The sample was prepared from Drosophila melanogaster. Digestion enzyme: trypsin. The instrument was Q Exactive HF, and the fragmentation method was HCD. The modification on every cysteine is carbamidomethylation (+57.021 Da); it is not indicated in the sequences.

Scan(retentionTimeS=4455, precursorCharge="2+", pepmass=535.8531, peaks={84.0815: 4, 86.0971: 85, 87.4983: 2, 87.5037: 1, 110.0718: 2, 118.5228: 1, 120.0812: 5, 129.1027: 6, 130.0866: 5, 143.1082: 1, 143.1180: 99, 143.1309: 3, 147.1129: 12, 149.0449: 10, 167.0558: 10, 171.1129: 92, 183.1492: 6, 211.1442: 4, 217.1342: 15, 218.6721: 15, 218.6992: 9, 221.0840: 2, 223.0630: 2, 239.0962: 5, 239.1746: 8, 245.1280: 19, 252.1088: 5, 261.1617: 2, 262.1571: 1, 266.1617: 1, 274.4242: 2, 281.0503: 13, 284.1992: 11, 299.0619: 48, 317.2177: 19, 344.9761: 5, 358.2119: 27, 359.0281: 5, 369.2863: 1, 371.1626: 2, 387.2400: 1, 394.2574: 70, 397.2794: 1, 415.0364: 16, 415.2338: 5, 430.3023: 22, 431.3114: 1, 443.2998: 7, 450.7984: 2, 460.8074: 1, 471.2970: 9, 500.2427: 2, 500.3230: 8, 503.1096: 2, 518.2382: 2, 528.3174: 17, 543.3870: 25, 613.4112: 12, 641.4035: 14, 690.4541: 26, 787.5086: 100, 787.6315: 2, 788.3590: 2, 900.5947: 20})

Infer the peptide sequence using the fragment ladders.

The 2+ precursor at m/z 535.8531 corresponds to a neutral mass of 1069.692 Da.

y ladder, read from the C-terminal end, beginning with water plus a proton (19.018):
y1 147.1129: +128.0951 = K
y3 317.2177: +170.1048 = possibly A + V, or G + L/I
y4 430.3023: +113.0846 = L/I
y5 543.3870: +113.0847 = L/I
y6 690.4541: +147.0671 = F
y7 787.5086: +97.0545 = P
y8 900.5947: +113.0861 = L/I
Delta (MH+ - last y): 170.10 = possibly A + V, or G + L/I

b ladder as read from the N-terminus, with a proton (1.007) as the base:
b2 171.1129: +170.1056 = possibly A + V, or G + L/I
b3 284.1992: +113.0863 = L/I
b5 528.3174: +244.1182 = possibly F + P, or L/I + M
b6 641.4035: +113.0861 = L/I

Together the steps give [gap 170.1056]LPFLL[gap 170.1048]K, with each open stretch written as its mass. L = Leu or Ile.

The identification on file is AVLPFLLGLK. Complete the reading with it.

170.1056 = AV (calculated 170.106)
170.1048 = GL (calculated 170.106)
The peptide's calculated mass is 1069.690 Da.

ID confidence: 0.99
Fragment ions: 84.08 is imm K-NH3; 86.10 is imm L/I; 120.08 is imm F; 129.10 is y1-H2O; 130.09 is y1-NH3; 143.12 is a2; 147.11 is y1; 171.11 is b2; 183.15 is internal-LP-CO; 211.14 is internal-LP; 217.13 is internal-PF-CO; 245.13 is internal-PF; 261.16 is internal-FL; 284.20 is b3; 317.22 is y3; 358.21 is internal-LPF; 394.26 is y7++; 397.28 is internal-LLGL; 430.30 is y4; 450.80 is y8++; 471.30 is internal-LPFL; 500.32 is a5; 528.32 is b5; 543.39 is y5; 613.41 is a6; 641.40 is b6; 690.45 is y6; 787.51 is y7; 900.59 is y8